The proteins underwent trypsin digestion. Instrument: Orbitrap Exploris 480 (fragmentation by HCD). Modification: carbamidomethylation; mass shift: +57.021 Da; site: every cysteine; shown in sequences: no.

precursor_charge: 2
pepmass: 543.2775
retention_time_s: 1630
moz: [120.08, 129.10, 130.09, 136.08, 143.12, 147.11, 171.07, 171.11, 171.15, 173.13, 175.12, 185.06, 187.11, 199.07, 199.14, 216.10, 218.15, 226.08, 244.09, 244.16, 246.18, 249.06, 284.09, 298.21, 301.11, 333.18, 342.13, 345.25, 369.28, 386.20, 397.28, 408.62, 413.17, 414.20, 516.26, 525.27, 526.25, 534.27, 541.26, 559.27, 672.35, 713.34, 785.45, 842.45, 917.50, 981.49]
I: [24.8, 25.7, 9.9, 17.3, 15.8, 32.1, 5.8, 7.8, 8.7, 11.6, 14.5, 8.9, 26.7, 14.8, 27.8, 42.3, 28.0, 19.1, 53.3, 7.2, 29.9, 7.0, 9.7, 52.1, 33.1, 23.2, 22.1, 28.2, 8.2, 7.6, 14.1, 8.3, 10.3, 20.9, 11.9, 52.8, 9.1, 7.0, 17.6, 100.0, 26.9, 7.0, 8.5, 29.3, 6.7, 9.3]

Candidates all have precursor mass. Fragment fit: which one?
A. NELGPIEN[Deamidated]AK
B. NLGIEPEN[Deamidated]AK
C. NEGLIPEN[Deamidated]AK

C, peptide NEGLIPEN[Deamidated]AK. Matched b and y ion counts: 7 for A, 4 for B and 10 for C.

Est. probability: 99%
Ion assignments: 129.10 y1-H2O, 130.09 y1-NH3, 143.12 internal GL-CO, 147.11 y1, 171.11 internal GL, 216.10 a2, 218.15 y2, 226.08 b2-H2O, 244.09 b2, 284.09 b3-NH3, 301.11 b3, 333.18 y3, 342.13 internal PEN[Deamidated], 386.20 a4, 413.17 internal PEN[Deamidated]A, 414.20 b4, 534.27 parent-H2O²⁺, 541.26 y5-H2O, 559.27 y5, 672.35 y6, 785.45 y7, 842.45 y8